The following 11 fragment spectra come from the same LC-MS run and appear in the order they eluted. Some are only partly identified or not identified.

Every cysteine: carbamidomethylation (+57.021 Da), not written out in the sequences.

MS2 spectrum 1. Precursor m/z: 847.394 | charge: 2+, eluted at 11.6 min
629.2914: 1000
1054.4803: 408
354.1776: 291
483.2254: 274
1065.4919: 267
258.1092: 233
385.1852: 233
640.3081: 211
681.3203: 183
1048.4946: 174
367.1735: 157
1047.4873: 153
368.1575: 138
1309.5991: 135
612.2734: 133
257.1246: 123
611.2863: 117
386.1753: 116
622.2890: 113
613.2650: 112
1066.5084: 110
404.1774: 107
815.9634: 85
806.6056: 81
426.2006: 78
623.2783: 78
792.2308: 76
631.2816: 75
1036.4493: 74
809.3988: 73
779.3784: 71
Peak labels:
404.1774: y3
629.2914: y5
1054.4803: y10
1309.5991: y13
257.1246: b2
385.1852: b3
640.3081: b6
1065.4919: b11
258.1092: y2-H2O
611.2863: y5-H2O
612.2734: y5-NH3
367.1735: b3-H2O
368.1575: b3-NH3
622.2890: b6-H2O
623.2783: b6-NH3
1047.4873: b11-H2O
354.1776: QQP internal
426.2006: PAEGA internal
1048.4946: b11-H2O isotope
Suggested sequence: QQQPGTPAEGAPQQEQ, probability 90%
Calculated mass: 1692.7703 Da; Matched intensity: 76%; Species: Myxococcus xanthus

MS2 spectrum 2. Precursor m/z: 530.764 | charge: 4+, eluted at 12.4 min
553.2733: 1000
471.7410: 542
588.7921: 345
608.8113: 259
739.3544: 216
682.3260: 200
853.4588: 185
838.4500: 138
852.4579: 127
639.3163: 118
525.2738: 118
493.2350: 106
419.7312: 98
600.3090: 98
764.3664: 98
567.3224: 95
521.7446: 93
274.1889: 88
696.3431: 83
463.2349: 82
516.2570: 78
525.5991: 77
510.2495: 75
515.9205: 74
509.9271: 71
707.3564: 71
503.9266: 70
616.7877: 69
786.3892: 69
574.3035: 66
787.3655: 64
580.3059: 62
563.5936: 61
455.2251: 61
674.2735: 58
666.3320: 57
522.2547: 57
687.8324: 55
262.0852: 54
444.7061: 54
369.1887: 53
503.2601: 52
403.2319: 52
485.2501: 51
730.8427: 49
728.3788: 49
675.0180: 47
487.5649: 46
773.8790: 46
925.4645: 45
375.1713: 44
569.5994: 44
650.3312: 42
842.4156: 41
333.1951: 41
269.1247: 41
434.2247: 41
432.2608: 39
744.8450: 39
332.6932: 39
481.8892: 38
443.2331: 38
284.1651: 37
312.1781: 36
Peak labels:
503.2601: y5
600.3090: y6
443.2331: y8++
471.7410: y9++
553.2733: y10++
369.1887: y10+++
588.7921: y11++
639.3163: y12++
696.3431: y13++
515.9205: y15+++
574.3035: b5
728.3788: b7
842.4156: b8
682.3260: b13++
485.2501: y5-H2O
434.2247: y8-H2O++
687.8324: y13-NH3++
764.3664: y15-H2O++
925.4645: b9-H2O
463.2349: b9-H2O++
262.0852: TC internal
269.1247: PGN internal
375.1713: LTC internal
516.2570: y15+++ isotope
Suggested sequence: AKLTCPGNTAYGERPPSGSR at M+1, probability 99%
Calculated mass: 2118.0276 Da; Matched intensity: 52%; Species: Myxococcus xanthus

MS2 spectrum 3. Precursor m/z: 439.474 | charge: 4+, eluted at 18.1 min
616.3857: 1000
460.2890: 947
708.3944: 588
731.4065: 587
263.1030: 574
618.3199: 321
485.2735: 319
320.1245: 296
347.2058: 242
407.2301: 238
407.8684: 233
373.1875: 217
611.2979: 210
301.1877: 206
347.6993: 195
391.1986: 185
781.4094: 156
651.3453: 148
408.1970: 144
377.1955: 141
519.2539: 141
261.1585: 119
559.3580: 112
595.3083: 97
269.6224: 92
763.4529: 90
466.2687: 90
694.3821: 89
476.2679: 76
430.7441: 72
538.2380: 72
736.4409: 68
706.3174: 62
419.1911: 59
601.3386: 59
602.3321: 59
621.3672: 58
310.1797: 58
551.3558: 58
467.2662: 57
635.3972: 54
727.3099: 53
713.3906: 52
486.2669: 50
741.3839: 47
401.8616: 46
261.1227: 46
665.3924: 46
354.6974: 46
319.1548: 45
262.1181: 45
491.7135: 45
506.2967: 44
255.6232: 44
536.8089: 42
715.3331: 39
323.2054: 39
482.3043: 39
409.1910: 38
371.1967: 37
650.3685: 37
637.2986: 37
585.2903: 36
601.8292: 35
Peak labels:
310.1797: y2
407.2301: y3
506.2967: y4
409.1910: b3
538.2380: b4
269.6224: b4++
637.2986: b5
319.1548: b5++
491.7135: b8++
706.3174: b6-H2O
Suggested sequence: RHDEVSEEAT[-18.0106]LVPYK, probability 30%

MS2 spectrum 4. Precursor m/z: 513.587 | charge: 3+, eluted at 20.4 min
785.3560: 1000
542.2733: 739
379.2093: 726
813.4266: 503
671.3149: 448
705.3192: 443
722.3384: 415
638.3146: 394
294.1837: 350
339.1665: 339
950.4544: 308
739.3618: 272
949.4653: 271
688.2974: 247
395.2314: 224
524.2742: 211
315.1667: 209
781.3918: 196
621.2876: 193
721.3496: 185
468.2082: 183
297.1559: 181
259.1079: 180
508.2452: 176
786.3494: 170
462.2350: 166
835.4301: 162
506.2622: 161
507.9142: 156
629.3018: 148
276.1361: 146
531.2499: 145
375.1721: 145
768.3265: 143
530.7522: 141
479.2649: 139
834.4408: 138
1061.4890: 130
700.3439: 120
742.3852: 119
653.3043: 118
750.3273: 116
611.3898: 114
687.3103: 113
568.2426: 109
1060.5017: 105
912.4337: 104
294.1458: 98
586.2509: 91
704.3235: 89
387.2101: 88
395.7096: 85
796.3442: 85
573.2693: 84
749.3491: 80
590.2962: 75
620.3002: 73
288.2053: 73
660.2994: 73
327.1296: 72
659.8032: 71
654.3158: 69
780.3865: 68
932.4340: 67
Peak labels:
294.1837: y2
395.2314: y3
524.2742: y4
638.3146: y5
721.3496: y6
834.4408: y7
949.4653: y8
315.1667: b3
462.2350: b4
590.2962: b5
705.3192: b6
508.2452: b9++
506.2622: y4-H2O
620.3002: y5-H2O
621.2876: y5-NH3
704.3235: y6-NH3
932.4340: y8-NH3
1060.5017: y9-NH3
530.7522: y9-NH3++
297.1559: b3-H2O
573.2693: b5-NH3
687.3103: b6-H2O
688.2974: b6-NH3
507.9142: precursor-NH3+++
327.1296: T[-18.0106]NE internal
531.2499: y9-NH3++ isotope
Suggested sequence: GKEFQDIT[-18.0106]NETFK, probability 80%

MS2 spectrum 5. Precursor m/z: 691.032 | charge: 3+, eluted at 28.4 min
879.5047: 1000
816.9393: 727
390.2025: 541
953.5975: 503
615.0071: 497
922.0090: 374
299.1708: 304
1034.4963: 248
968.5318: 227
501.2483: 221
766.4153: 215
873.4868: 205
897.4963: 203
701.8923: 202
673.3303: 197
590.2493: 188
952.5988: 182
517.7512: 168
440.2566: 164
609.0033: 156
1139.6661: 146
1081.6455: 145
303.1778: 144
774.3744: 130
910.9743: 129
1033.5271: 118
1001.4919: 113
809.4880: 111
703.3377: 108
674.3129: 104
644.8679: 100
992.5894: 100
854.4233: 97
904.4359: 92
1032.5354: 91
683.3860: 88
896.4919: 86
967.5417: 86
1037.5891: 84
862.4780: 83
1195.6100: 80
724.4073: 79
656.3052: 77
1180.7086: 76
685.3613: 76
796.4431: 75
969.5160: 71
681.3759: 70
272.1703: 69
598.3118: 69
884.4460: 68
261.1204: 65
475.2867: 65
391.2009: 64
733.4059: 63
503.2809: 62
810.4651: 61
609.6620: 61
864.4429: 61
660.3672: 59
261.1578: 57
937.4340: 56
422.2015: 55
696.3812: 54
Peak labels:
644.8679: y11++
701.8923: y12++
766.4153: y13++
816.9393: y14++
873.4868: y15++
922.0090: y16++
615.0071: y16+++
422.2015: b5-NH3
685.3613: precursor-NH3+++
Suggested sequence: GGNPLTENYSVLRPEVLGR, probability 90%
Calculated mass: 2070.0858 Da; Matched intensity: 24%

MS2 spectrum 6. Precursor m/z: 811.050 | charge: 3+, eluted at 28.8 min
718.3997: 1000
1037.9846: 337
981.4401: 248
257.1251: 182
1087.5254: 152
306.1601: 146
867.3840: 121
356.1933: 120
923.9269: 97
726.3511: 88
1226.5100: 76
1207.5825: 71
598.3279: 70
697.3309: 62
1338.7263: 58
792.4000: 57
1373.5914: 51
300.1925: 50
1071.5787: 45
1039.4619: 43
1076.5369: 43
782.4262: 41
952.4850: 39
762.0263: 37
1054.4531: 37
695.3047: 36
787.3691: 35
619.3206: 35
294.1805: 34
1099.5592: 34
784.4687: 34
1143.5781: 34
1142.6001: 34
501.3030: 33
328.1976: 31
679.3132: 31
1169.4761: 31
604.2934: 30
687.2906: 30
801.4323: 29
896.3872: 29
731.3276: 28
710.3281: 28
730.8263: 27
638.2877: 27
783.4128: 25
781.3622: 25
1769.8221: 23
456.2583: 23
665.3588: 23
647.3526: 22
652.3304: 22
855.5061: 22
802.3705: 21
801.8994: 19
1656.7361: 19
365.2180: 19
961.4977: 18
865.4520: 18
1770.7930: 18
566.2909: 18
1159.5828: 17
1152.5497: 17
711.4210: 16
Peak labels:
306.1601: y2
638.2877: y10++
695.3047: y11++
730.8263: y12++
787.3691: y13++
867.3840: y14++
923.9269: y15++
981.4401: y16++
1037.9846: y17++
1087.5254: y18++
257.1251: b3
356.1933: b4
566.2909: b6-H2O
952.4850: b9-H2O
328.1976: a4
731.3276: y12++ isotope
Suggested sequence: GAQVIDICLANPDRDELEDMR at M+1, probability 99%
Calculated mass: 2429.1315 Da; Matched intensity: 38%; Species: Myxococcus xanthus

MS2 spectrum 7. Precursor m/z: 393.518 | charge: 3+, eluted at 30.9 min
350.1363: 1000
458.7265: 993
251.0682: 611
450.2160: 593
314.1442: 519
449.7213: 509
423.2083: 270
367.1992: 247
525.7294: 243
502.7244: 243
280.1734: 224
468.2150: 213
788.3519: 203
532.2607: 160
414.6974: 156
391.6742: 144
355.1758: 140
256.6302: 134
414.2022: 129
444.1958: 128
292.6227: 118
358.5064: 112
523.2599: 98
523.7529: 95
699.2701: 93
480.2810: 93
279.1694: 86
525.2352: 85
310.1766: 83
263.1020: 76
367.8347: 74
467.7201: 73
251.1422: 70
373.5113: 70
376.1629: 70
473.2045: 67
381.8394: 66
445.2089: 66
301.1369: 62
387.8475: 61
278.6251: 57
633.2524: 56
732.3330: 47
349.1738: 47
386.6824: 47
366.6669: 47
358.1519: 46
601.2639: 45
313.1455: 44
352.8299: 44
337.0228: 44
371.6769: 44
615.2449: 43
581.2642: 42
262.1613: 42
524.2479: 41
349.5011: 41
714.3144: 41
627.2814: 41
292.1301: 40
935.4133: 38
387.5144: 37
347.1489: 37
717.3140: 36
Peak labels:
310.1766: y2
367.1992: y3
480.2810: y4
633.2524: y5
732.3330: y6
366.6669: y6++
423.2083: y7++
458.7265: y8++
532.2607: y9++
355.1758: y9+++
263.1020: b2
699.2701: b6
615.2449: y5-H2O
714.3144: y6-H2O
358.1519: y6-NH3++
414.2022: y7-H2O++
414.6974: y7-NH3++
449.7213: y8-H2O++
450.2160: y8-NH3++
523.2599: y9-H2O++
523.7529: y9-NH3++
387.5144: precursor-H2O+++
387.8475: precursor-NH3+++
Suggested sequence: DFAIVDIGYK with a calcium ion in place of two protons (+37.947 Da) (unlocalised), probability 90%
Species: Myxococcus xanthus

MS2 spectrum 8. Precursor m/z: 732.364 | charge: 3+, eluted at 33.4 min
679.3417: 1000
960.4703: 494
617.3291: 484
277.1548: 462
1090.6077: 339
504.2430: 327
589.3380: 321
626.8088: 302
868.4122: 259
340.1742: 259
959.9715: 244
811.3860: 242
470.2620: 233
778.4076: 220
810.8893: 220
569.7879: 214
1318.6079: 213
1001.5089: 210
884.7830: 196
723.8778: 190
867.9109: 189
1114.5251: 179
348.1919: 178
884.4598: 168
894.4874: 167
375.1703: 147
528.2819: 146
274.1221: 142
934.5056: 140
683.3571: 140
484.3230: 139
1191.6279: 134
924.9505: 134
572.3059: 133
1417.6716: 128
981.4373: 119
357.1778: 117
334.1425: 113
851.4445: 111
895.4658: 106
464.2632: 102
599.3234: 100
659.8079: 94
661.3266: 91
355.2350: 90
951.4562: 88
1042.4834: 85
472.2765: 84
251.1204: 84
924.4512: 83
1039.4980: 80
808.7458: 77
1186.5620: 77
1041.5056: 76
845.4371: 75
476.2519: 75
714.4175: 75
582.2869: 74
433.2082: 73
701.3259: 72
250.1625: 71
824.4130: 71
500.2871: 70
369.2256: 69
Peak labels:
582.2869: y5
679.3417: y6
340.1742: y6++
778.4076: y7
934.5056: y9
810.8893: y15++
867.9109: y16++
924.4512: y17++
959.9715: y18++
1041.5056: y19++
277.1548: b2
348.1919: b3
951.4562: b9
1114.5251: b10
1318.6079: b12
1417.6716: b13
661.3266: y6-H2O
811.3860: y15++ isotope
868.4122: y16++ isotope
924.9505: y17++ isotope
960.4703: y18++ isotope
Suggested sequence: LYAINPEAGYFGVVPGTNYK and a sodium ion in place of a proton (+21.982 Da), position not fixed by the fragments, probability 90%
Species: Myxococcus xanthus

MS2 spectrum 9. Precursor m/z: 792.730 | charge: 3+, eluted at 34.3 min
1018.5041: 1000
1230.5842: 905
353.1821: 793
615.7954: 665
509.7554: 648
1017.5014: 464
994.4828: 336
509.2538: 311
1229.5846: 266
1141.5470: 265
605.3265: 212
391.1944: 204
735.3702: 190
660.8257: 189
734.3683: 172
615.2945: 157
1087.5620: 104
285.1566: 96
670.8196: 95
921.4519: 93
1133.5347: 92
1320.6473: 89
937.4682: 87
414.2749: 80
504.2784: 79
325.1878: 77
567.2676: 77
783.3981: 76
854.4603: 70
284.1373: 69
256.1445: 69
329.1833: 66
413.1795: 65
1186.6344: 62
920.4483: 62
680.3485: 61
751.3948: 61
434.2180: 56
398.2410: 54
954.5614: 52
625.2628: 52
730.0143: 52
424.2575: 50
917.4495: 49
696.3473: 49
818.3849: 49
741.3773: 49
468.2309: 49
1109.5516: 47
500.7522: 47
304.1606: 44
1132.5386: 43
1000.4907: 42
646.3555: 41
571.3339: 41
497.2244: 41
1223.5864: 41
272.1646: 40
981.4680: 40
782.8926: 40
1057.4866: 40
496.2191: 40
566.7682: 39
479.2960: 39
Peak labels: nothing assigned
Suggested sequence: none found

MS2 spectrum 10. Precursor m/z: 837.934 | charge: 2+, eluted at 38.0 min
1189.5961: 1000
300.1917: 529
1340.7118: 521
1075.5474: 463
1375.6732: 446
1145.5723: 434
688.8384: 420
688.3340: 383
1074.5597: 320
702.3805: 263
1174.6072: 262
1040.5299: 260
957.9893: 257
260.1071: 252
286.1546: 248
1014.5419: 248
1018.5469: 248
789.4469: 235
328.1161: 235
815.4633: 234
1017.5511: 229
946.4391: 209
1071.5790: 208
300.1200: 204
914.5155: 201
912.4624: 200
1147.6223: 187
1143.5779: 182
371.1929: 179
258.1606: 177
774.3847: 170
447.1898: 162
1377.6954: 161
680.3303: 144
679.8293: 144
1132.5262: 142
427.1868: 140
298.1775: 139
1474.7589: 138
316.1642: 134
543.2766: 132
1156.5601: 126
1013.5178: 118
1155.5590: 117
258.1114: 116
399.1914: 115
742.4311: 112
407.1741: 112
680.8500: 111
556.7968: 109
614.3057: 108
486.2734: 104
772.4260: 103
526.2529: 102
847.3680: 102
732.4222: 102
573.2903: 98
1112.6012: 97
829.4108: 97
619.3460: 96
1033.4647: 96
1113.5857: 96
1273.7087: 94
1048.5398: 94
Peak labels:
619.3460: y5
732.4222: y6
789.4469: y7
1017.5511: y9
1074.5597: y10
1189.5961: y11
1375.6732: y12
688.3340: y12++
1474.7589: y13
300.1917: b3
486.2734: b4
772.4260: y7-NH3
679.8293: y12-NH3++
829.4108: precursor-NH3++
680.3303: y12-NH3++ isotope
688.8384: y12++ isotope
1018.5469: y9 isotope
Suggested sequence: TVVWN[+0.9840]GPMGLFEVPK, probability 95%
Calculated mass: 1673.8487 Da; Matched intensity: 36%; Species: Myxococcus xanthus

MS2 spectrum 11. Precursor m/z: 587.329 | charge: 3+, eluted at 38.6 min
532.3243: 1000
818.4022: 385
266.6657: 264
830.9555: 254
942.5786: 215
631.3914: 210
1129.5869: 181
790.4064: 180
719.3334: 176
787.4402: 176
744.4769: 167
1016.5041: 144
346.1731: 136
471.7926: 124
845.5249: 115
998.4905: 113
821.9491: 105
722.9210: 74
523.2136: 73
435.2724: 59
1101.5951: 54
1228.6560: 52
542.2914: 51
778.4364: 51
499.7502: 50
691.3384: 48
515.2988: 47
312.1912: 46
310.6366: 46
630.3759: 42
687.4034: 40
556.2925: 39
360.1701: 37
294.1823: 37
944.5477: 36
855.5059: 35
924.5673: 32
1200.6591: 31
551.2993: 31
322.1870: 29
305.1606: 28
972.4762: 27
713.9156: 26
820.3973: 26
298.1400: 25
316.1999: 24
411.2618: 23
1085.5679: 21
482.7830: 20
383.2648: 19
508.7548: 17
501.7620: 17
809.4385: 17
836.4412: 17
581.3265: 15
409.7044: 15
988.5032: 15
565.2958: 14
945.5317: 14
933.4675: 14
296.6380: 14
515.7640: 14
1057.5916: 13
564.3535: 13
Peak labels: nothing assigned
Suggested sequence: no reliable match

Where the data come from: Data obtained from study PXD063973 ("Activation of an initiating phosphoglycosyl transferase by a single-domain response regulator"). The sample derives from Myxococcus xanthus DK 1622. Sample details: strain: DK1622 background; material: cells. Proteolysis was carried out with trypsin. Setup: Orbitrap Exploris 480, HCD.